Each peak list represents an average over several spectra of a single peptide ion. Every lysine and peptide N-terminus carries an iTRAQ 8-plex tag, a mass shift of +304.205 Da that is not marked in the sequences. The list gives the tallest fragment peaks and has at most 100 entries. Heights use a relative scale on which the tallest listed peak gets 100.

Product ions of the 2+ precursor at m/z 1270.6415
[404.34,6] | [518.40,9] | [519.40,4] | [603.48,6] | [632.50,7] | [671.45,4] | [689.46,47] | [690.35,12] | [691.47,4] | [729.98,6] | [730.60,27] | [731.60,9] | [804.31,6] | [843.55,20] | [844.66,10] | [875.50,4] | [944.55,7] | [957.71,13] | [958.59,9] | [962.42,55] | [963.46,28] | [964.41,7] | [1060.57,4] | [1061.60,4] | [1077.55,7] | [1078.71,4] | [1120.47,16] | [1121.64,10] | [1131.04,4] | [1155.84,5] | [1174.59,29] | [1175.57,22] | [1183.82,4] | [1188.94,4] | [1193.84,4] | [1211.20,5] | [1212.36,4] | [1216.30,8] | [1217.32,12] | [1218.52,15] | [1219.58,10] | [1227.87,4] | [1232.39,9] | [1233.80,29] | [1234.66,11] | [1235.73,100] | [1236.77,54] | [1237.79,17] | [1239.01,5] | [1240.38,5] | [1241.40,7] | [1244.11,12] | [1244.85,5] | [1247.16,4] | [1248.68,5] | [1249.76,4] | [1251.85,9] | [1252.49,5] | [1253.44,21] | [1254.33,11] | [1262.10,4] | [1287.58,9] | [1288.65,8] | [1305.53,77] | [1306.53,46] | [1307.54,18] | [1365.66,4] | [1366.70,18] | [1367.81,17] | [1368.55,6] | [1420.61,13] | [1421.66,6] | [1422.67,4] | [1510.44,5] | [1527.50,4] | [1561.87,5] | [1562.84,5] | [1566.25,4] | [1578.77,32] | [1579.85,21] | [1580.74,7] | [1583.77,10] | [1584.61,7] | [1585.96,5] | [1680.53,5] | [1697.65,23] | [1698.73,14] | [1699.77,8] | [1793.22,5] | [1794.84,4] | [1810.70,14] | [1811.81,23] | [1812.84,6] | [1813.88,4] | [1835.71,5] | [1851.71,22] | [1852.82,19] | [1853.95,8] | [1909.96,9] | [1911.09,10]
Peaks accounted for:
  1235.73 b(8)
  1305.53 y(11)
  962.42 y(8)
  1236.77 b(8) isotope
  689.46 y(5)
  1306.53 y(11) isotope
  1578.77 b(11)
  1174.59 y(10)
  963.46 y(8) isotope
  730.60 b(4)
  1697.65 y(14)
  1851.71 b(14)
  1175.57 y(10) isotope
  1579.85 b(11) isotope
  843.55 b(5)
  1852.82 b(14) isotope
  1366.70 b(9)
  1367.81 b(9) isotope
  1120.47 b(7)
  1218.52 b(8)-NH3
  1698.73 y(14) isotope
  1810.70 y(15)
  1420.61 y(12)
  957.71 b(6)
  690.35 y(5) isotope
  1583.77 y(13)
  844.66 b(5) isotope
  1121.64 b(7) isotope
  1219.58 b(8)-NH3 isotope
  1911.09 y(16) isotope
  1287.58 y(11)-H2O
  518.40 b(2)
  731.60 b(4) isotope
  1909.96 y(16)
  958.59 b(6) isotope
  1077.55 y(9)
  1584.61 y(13) isotope
  944.55 y(8)-H2O
  804.31 y(6)
  1421.66 y(12) isotope
  404.34 b(1)
  603.48 a(3)
  1561.87 b(11)-NH3
  1562.84 b(11)-NH3 isotope
  1078.71 y(9) isotope
  875.50 y(7)
  671.45 y(5)-H2O
  519.40 b(2) isotope
Proposed peptide: VNIVINYDMPDSADTYLHR - 0.99
Modifications: only the fixed ones
Calculated mass: 2539.2684 Da
Explained intensity: 71%
Cleavages seen: 14 of 18

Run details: The sample is from Arabidopsis thaliana. For these spectra the fragmentation method was CID. Low-resolution MS/MS; allow 0.5 m/z on fragment masses.